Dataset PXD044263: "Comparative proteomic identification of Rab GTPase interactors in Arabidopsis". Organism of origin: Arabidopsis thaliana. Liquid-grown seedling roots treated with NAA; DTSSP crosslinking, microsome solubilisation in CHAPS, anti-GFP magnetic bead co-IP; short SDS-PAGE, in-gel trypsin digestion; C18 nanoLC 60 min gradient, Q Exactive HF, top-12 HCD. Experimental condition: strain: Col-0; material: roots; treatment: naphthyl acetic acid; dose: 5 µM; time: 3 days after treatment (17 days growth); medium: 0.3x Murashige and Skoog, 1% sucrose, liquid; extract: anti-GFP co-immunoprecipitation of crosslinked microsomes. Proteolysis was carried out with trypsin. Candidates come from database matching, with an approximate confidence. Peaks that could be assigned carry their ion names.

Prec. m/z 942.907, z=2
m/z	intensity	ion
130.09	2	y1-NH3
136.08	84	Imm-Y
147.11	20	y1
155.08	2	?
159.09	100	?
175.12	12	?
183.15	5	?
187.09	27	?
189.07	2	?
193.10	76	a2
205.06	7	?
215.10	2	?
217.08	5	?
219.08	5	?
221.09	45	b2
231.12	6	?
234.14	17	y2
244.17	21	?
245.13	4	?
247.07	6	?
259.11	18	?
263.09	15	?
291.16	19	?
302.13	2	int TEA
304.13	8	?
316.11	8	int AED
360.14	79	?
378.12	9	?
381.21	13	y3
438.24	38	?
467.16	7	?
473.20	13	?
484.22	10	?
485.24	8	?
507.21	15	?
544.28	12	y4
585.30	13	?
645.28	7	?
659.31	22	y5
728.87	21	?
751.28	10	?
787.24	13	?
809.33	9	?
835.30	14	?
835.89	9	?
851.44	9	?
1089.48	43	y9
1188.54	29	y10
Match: GYVDMMVTEAEDYFSK
Assignment confidence: confident, 99%
Lower-ranked matches: none close
Theoretical neutral mass: 1883.7958 Da
Intensity explained: 41%
Bond coverage: 8 of 15
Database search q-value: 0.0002
Residues the ladder does not order: G1-Y2, V3-M6, T8-E11